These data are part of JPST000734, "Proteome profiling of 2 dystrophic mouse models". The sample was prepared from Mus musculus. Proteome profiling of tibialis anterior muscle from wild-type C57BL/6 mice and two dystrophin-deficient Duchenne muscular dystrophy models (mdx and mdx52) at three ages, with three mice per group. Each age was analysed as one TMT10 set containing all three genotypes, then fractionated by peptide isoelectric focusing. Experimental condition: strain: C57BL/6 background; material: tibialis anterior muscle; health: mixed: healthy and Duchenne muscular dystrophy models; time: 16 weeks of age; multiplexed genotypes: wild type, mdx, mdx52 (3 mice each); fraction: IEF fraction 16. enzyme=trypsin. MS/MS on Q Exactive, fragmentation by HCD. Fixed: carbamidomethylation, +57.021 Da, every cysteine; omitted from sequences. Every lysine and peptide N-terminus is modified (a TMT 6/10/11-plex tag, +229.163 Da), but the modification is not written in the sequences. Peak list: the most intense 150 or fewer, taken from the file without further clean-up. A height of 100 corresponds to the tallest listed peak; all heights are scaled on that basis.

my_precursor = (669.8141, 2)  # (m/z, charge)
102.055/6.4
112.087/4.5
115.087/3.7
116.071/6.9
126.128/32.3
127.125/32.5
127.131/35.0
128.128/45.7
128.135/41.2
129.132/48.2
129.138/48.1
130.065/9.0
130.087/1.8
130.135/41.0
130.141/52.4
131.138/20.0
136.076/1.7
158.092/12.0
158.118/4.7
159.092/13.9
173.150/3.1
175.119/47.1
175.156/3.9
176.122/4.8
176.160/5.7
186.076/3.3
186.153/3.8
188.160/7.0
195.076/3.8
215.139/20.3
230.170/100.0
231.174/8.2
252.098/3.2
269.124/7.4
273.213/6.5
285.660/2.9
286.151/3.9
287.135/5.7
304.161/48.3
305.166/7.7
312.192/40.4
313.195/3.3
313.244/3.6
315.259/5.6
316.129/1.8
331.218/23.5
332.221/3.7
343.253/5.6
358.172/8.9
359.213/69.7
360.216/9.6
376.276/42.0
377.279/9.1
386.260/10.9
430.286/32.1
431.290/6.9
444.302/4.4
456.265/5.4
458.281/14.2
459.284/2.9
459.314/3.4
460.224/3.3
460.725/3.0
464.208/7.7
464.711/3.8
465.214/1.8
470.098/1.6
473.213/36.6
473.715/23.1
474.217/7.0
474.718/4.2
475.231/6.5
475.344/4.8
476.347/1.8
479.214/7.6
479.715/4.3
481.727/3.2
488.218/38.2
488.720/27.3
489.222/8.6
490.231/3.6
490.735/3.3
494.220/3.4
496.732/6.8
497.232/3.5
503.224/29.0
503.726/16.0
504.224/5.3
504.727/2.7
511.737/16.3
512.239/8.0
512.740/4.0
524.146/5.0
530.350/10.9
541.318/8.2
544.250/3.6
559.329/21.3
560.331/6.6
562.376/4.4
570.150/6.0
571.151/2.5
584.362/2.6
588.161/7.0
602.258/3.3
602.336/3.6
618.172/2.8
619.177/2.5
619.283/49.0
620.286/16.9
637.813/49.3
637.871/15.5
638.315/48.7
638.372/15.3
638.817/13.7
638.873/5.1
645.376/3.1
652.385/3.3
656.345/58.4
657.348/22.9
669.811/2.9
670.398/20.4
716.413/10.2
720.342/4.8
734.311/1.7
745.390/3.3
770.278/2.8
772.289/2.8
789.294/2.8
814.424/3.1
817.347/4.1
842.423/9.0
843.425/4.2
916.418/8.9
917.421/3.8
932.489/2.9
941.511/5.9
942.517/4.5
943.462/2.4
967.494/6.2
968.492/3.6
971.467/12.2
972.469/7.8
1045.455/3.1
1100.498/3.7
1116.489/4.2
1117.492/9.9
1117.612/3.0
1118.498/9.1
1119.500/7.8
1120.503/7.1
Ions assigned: y1 +R (175.12), y2 +E (304.16), y4 +WE (619.28), y5 +D (734.31), b1 +E (359.21), b2 +V (458.28), b4 +M[+15.9949]D (720.34), y1-NH3 (158.09), y2-H2O (286.15), y2-NH3 (287.14), y4-NH3 (602.26), y6-CH4SO (817.35), y7-CH4SO (916.42), b3-CH4SO (541.32), b4-CH4SO (656.35), b5-CH4SO (842.42), b6-CH4SO (971.47), a1 (331.22), a2 (430.29), prec-CH4SO^2 (637.81), prec^2 (669.81), Imm-E (102.06), Imm-R-NH3 (112.09), Imm-W (159.09), intact tag (230.17), reporter ion (126.13), reporter ion (127.13), reporter ion (127.13), reporter ion (128.13), reporter ion (128.14), reporter ion (129.13), reporter ion (129.14), reporter ion (130.14), reporter ion (130.14), reporter ion (131.14), y1 isotope (176.12), intact tag isotope (231.17), y2 isotope (305.17), a1 isotope (332.22), b1 isotope (360.22), a2 isotope (431.29), b2 isotope (459.28), y4 isotope (620.29), prec-CH4SO^2 isotope (638.32), prec-CH4SO^2 2nd isotope (638.82), b4-CH4SO isotope (657.35), b5-CH4SO isotope (843.43), y7-CH4SO isotope (917.42), b6-CH4SO isotope (972.47)
Plausible peptides:
#1 EVM[+15.9949]DWEER (0.99)
Modified residues: oxidation on M3 | Molecular formula: C54[13C]4H88N13[15N]O20S | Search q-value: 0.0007 | From protein: Mitogen-activated protein kinase 9 (Mapk9, Q9WTU6) | Residues the ladder does not order: W5-E6